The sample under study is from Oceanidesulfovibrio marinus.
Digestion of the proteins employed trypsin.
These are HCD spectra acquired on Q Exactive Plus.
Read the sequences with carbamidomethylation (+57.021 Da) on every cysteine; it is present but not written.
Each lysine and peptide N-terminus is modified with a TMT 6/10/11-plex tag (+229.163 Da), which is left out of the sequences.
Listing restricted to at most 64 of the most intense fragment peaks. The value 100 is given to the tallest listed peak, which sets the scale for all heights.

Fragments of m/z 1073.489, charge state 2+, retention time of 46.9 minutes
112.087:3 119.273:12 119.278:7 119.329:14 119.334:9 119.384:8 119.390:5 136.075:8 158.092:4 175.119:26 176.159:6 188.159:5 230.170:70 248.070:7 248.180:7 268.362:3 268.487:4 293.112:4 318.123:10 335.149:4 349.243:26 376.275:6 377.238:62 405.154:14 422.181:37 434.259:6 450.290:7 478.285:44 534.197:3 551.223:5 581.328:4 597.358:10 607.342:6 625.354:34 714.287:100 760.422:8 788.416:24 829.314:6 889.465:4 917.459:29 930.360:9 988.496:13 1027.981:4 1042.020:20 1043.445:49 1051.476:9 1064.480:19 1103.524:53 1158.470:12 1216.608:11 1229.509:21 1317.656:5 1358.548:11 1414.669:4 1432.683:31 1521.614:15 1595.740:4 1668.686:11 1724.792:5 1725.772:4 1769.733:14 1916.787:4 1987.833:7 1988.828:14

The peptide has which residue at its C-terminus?
Arginine, i.e. R.

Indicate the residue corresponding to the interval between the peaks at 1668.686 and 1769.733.
For a gap of 101.047, the match is threonine (T), with residue mass 101.048.

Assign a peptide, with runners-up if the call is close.
FTFYEADITDYESCR
Conf.: 99%

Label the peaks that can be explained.
y1 175.119, y2 335.149, y3 422.181, y4 551.223, y5 714.287, y6 829.314, y7 930.360, y8 1043.445, y9 1158.470, y10 1229.509, y11 1358.548, y12 1521.614, y13 1668.686, y14 1769.733, b1 377.238, b2 478.285, b3 625.354, b4 788.416, b5 917.459, b6 988.496, b7 1103.524, b8 1216.608, b9 1317.656, b10 1432.683, b11 1595.740, b12 1724.792, y1-NH3 158.092, y2-NH3 318.123, y3-NH3 405.154, y4-NH3 534.197, b3-H2O 607.342, b10-H2O 1414.669, a1 349.243, a2 450.290, a3 597.358, a4 760.422, a5 889.465, parent-H2O²⁺ 1064.480, internal-SC 248.070, internal-YE 293.112, Imm-R-NH3 112.087, Imm-Y 136.075, whole tag 230.170

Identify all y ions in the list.
y1, y2, y3, y4, y5, y6, y7, y8, y9, y10, y11, y12, y13 and y14.

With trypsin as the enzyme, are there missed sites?
None present.

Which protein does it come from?
SDR family oxidoreductase (E8L03_01530, A0ABX6NAR6), residues 79 to 93 (not unique: other genes encoding it, 1).